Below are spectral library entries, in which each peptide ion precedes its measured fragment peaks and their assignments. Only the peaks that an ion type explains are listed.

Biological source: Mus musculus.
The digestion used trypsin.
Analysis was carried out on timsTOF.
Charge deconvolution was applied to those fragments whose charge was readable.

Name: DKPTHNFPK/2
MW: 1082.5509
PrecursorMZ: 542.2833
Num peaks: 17
84.082 44 immonium K-NH3
88.040 4 a1
101.108 4 immonium K
110.072 23 immonium H
120.081 7 immonium F
129.103 100 y1-H2O
130.087 9 y1-NH3
147.113 19 y1
226.119 17 b2-H2O
226.154 11 y2-H2O
244.130 6 b2
244.166 66 y2
484.766 3 y8^2
597.280 6 int. PTHNF
642.332 4 y5
743.388 5 y6
840.436 38 y7
Match probability: 99%